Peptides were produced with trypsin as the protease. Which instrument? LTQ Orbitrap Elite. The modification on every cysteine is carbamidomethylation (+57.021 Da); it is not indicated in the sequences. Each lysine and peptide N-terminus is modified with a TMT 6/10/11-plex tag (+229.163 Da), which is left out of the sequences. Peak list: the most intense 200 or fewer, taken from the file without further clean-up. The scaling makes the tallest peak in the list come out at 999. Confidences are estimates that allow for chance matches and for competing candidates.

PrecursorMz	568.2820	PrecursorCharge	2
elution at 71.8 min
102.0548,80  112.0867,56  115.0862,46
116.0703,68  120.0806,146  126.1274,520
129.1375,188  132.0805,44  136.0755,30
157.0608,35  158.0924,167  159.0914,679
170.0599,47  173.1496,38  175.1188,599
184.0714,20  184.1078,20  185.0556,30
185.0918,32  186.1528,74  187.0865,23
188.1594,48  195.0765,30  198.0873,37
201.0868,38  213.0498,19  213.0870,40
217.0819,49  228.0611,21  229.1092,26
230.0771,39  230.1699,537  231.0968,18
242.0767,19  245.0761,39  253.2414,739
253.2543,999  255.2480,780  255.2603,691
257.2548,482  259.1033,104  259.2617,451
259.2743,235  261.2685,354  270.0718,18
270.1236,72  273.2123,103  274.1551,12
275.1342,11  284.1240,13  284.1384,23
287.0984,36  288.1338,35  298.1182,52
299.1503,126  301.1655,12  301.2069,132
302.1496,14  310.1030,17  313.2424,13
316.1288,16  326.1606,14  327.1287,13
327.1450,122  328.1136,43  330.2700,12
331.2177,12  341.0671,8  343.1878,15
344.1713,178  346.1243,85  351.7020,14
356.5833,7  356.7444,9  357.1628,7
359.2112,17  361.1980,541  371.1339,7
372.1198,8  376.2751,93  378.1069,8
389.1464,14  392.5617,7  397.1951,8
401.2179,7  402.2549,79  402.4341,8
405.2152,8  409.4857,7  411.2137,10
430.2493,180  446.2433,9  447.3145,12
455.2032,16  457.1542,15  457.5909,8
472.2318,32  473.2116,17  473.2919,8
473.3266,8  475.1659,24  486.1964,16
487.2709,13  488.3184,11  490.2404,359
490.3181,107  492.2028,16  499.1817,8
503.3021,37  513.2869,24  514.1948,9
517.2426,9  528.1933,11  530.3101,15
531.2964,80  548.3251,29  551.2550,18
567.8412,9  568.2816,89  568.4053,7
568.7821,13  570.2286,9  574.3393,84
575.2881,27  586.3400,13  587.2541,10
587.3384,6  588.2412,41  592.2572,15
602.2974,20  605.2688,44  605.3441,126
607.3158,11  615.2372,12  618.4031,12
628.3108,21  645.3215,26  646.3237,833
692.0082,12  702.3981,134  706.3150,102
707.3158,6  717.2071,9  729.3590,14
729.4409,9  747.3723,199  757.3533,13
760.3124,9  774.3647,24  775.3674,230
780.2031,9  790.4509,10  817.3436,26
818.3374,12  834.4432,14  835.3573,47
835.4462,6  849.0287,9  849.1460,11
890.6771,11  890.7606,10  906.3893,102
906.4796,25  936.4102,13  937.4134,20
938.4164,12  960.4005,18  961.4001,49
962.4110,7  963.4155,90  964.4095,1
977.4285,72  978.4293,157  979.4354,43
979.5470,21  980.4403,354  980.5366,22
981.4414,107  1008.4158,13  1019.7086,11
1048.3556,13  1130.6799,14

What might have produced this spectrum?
{"AETDEWR": "99%"}

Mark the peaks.
b4: 646.3237
Imm-W: 159.0914
y1: 175.1188
y2: 361.1980
intact tag: 230.1699
reporter: 126.1274
y3: 490.2404
b5: 775.3674
a5: 747.3723
reporter: 129.1375
b2: 430.2493
y2-NH3: 344.1713
y1-NH3: 158.0924
b1: 301.2069
a1: 273.2123
y5: 706.3150
prec(2+): 568.2816
int(ETD): 346.1243
Imm-E: 102.0548
b3: 531.2964
a2: 402.2549
Imm-R-NH3: 112.0867
y6: 835.3573
y4: 605.2688
int(ETD-H2O): 328.1136
y4-NH3: 588.2412
a3: 503.3021
y3-H2O: 472.2318
y6-H2O: 817.3436
b3-H2O: 513.2869
int(ETDE): 475.1659
b4-H2O: 628.3108
y3-NH3: 473.2116
y2-H2O: 343.1878
prec(2+) isotope: 568.7821
b5-H2O: 757.3533
y4-H2O: 587.2541
y5 isotope: 707.3158

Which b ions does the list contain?
b1, b2, b3, b4 and b5.

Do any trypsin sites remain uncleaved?
No missed cleavages.

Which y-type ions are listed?
y1, y2, y3, y4, y5 and y6.